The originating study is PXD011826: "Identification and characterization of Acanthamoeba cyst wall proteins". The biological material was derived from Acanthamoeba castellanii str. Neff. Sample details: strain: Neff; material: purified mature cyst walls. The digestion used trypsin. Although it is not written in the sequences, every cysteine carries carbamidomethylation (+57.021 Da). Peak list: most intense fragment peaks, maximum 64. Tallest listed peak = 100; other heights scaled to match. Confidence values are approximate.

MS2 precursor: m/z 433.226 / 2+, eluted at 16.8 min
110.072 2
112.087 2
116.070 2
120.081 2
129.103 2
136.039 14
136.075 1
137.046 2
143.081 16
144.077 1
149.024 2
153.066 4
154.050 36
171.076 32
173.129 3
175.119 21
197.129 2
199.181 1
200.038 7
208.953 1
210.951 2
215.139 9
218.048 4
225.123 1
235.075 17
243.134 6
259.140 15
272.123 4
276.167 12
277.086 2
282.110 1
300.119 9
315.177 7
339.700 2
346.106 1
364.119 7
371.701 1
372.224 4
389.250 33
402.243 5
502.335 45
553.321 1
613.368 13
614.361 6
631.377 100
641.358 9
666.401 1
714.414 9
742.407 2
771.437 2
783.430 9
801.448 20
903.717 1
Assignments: 502.34: y4, 389.25: y3, 175.12: y1, 259.14: y2-NH3, 276.17: y2, 300.12: b3-CH4SO, 364.12: b3, 372.22: y3-NH3, 112.09: imm(R-NH3), 346.11: b3-H2O
Peptide: M[Oxidation]TDLLTR
ID confidence: strong, 90%
PTMs: oxidation on M1 | Chemical formula: C35H64N10O13S | Backbone bonds with an ion: 4 of 6 | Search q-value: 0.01 | Measured neutral mass: 864.437 Da | Order taken from the database: M1-D3